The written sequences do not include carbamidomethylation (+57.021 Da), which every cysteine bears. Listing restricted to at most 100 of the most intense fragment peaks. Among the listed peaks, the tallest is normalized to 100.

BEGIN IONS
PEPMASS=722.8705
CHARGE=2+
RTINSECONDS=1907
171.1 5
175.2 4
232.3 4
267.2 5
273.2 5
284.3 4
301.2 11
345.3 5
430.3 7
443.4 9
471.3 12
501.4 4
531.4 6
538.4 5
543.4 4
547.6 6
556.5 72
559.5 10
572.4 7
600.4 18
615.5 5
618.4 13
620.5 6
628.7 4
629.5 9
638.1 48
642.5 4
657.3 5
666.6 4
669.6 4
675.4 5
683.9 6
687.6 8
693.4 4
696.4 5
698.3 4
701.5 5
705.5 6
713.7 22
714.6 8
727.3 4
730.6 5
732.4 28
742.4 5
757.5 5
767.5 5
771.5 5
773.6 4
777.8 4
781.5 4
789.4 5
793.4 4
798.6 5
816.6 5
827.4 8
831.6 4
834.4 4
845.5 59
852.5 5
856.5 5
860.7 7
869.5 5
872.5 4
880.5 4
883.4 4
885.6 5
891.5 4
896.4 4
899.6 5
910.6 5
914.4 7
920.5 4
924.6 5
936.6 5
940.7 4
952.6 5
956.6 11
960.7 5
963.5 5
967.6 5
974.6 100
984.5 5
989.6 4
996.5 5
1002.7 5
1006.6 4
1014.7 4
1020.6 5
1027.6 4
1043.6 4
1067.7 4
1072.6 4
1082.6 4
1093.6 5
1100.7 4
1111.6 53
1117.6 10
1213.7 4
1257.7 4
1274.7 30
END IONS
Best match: AVYHELNSWLGR
Match confidence: 0.45
Other candidates: AVHYELNSWLGR (0.30)
These differ by one swap of neighbours.
Marked peaks (first sequence): y1+ at 175.2 | y2+ at 232.3 | y3+ at 345.3 | y4+ at 531.4 | y5+ at 618.4 | y6+ at 732.4 | y7+ at 845.5 | y8+ at 974.6 | y9+ at 1111.6 | y9++ at 556.5 | y10+ at 1274.7 | y10++ at 638.1 | y11++ at 687.6 | b2+ at 171.1 | b4+ at 471.3 | b5+ at 600.4 | b7+ at 827.4 | b8+ at 914.4 | b9+ at 1100.7 | b10+ at 1213.7 | y8-H2O+ at 956.6 | y9-H2O+ at 1093.6 | y10-NH3+ at 1257.7 | b8-H2O+ at 896.4 | b9-H2O+ at 1082.6 | a4+ at 443.4 | a5+ at 572.4 | a9+ at 1072.6 | parent-H2O++ at 713.7

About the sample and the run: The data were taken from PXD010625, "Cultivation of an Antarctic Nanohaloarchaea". Cell pellet bead-beaten in RIPA buffer; proteins separated on 3-8% Tris-acetate gel, silver-stained, sliced by size range, reduced, alkylated, trypsin-digested in gel; nanoLC-MS/MS on Orbitrap Fusion Lumos. Sample details: run type: fraction series; organism: Candidatus Nanohaloarchaeum antarcticus with Halorubrum lacusprofundi (enrichment co-culture); material: cells (whole cell protein extract); extract: SDS-PAGE gel slice, in-gel trypsin digest; fraction: gel slice below 52 kDa. Protease for the digest: trypsin. Acquisition instrument: Orbitrap Fusion Lumos. Fragment m/z values are accurate only to about 0.5.